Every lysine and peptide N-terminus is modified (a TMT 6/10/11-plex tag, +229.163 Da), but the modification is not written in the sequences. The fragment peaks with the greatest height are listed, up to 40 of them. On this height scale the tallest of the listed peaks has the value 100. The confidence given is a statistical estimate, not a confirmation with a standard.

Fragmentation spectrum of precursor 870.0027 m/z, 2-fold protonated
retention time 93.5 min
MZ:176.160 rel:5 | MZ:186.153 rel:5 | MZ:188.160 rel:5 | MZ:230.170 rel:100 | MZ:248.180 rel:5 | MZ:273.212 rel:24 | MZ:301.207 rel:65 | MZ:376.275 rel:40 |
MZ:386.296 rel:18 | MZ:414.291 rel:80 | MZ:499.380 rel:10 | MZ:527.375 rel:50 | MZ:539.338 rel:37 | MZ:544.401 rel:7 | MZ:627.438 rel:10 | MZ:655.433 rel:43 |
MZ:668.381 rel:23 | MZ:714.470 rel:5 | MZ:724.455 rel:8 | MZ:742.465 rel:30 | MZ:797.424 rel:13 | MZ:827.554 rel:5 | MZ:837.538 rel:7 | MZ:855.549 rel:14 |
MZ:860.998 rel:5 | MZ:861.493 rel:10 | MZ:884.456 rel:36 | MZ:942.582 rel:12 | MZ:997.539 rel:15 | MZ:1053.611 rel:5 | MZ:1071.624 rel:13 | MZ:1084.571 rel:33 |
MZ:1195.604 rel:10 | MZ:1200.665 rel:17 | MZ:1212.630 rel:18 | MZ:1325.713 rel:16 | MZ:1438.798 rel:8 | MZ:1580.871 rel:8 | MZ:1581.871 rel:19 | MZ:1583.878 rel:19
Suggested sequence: ALLQSLSEEYK
Conf.: 99%
Formula: C73[13C]8H133N15[15N]2O24; Theoretical neutral mass: 1737.9918 Da; Mass error: -0.6 ppm; Matched intensity: 91%; Bonds covered: 10 of 10; Protein match: GH05406p (mRpS30, Q9VXP3); Position in protein: 184-194; Protein's organism: Drosophila melanogaster
Interpreted peaks: {"230.170": "cleaved tag", "273.212": "a1", "301.207": "b1", "376.275": "y1", "386.296": "a2", "414.291": "b2", "499.380": "a3", "527.375": "b3", "539.338": "y2", "627.438": "a4", "655.433": "b4", "668.381": "y3", "714.470": "a5", "724.455": "b5-H2O", "742.465": "b5", "797.424": "y4", "827.554": "a6", "837.538": "b6-H2O", "855.549": "b6", "860.998": "precursor-H2O²⁺", "861.493": "precursor-NH3²⁺", "884.456": "y5", "942.582": "b7", "997.539": "y6", "1053.611": "b8-H2O", "1071.624": "b8", "1084.571": "y7", "1195.604": "y8-NH3", "1200.665": "b9", "1212.630": "y8", "1325.713": "y9", "1438.798": "y10"}

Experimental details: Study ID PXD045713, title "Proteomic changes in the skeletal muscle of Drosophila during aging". The sample derives from Drosophila melanogaster. Sample details: run type: fraction series; strain: w1118; material: thorax (skeletal muscle), male; mixed conditions: age 1 week and 8 weeks; fraction: 7. Enzyme used for proteolysis: trypsin. The instrument was Orbitrap Fusion, and the fragmentation method was HCD.